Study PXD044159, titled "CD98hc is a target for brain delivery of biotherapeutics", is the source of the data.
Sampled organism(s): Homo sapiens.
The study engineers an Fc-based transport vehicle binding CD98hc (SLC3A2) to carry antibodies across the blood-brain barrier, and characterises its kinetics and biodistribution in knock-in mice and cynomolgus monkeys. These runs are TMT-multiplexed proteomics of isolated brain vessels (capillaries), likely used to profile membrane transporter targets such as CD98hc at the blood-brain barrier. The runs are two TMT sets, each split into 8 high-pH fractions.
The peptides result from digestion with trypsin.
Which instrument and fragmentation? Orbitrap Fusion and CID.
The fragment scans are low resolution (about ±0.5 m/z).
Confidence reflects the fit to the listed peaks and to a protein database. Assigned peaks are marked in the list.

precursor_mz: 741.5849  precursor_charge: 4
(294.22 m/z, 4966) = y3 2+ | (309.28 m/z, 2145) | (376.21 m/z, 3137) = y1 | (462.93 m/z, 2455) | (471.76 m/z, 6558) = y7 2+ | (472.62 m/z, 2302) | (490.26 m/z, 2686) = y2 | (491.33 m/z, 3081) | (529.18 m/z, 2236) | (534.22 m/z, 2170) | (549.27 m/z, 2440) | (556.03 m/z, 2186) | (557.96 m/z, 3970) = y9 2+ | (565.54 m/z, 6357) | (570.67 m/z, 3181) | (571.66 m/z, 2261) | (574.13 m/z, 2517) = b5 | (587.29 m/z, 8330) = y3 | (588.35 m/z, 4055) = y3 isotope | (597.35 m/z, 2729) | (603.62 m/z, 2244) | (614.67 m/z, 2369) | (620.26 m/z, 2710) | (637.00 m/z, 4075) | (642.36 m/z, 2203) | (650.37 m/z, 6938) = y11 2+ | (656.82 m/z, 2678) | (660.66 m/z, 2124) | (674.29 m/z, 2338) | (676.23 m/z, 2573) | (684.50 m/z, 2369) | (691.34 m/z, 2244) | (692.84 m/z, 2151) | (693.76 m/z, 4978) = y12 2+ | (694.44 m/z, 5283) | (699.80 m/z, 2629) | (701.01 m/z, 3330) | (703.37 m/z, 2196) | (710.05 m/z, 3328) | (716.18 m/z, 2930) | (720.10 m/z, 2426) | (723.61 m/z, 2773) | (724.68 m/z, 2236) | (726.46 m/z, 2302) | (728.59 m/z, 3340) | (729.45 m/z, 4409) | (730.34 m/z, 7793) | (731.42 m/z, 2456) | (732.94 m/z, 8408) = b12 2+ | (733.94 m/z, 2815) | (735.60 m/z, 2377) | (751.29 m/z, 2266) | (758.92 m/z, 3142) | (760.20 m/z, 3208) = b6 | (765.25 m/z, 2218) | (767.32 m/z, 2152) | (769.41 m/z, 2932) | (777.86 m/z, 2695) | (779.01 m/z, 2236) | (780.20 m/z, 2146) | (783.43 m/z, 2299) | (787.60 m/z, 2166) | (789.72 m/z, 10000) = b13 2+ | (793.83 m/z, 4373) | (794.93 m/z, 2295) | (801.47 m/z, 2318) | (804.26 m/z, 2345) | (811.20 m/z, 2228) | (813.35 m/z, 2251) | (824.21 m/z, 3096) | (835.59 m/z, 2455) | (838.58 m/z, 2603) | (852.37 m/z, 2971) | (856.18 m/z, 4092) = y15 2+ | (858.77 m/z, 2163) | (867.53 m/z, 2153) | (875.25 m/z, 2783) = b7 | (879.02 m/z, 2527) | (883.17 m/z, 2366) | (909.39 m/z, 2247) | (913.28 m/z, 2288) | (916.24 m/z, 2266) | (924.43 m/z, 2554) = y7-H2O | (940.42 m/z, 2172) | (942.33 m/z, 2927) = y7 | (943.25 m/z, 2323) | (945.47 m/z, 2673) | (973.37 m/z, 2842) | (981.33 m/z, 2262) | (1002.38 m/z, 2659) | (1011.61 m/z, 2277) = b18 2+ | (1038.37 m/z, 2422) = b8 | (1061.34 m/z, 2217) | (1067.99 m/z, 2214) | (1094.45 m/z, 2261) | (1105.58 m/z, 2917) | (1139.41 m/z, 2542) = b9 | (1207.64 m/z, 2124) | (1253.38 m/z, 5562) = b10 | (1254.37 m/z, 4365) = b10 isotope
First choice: NDQDTWDYTNPNLSGQGDPGSNPNK[TMT6plex]
Estimated probability: 0.99
Lower-ranked matches: none found
Modifications: a TMT 6/10/11-plex tag on K25
Calculated mass: 2962.3168 Da
Precursor error: -2.1 ppm
Bond coverage: 14 of 24